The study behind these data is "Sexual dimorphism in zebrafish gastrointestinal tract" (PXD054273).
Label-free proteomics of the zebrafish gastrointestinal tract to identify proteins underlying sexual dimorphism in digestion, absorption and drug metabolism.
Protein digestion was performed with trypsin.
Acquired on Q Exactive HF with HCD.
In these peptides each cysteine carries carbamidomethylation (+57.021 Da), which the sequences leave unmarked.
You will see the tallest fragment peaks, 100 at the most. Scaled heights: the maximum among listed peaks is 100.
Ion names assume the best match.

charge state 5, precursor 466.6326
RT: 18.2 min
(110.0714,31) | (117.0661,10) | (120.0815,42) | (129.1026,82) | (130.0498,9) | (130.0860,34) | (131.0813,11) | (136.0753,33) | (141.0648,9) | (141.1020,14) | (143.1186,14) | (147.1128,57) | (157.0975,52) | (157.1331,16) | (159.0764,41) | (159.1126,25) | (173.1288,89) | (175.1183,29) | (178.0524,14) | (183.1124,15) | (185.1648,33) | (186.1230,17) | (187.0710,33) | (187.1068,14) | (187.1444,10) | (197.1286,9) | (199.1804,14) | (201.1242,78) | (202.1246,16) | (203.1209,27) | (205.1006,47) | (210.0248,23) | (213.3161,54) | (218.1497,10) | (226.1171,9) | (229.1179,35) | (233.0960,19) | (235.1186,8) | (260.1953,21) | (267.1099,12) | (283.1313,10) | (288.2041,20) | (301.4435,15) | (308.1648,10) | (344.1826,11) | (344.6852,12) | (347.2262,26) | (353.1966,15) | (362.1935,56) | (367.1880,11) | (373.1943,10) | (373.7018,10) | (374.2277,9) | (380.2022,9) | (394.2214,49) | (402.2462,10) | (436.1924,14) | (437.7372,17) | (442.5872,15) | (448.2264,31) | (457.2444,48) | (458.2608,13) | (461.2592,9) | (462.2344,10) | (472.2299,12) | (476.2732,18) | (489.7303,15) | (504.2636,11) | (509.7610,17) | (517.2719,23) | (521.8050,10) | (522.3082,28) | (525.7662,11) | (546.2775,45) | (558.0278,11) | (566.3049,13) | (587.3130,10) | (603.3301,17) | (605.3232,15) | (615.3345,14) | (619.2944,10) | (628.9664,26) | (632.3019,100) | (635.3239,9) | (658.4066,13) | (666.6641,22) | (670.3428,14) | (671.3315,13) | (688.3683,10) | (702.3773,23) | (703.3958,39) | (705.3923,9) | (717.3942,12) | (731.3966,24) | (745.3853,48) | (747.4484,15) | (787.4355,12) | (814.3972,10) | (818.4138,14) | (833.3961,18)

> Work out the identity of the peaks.
147.11 is y(1) +K, 260.20 is y(2) +L, 347.23 is y(3) +S, 476.27 is y(4) +E, 605.32 is y(5) +E, 833.40 is y(8) +GGN, 509.76 is y(10)++ +GK, 566.30 is y(11)++ +L, 628.97 is y(17)+++, 666.66 is y(18)+++ +I, 233.10 is b(2) +TM, 129.10 is y(1)-H2O, 130.09 is y(1)-NH3, 458.26 is y(4)-H2O, 587.31 is y(5)-H2O, 205.10 is a(2), 110.07 is immonium H

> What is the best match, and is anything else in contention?
TMVIHEKEDDLGKGGNEESLK
How sure: 99%

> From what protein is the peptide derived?
Superoxide dismutase [Cu-Zn] (sod1, O73872), residues 117 to 137.

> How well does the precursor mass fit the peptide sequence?
The deviation from the calculated m/z of 466.6326 is -0.1 ppm.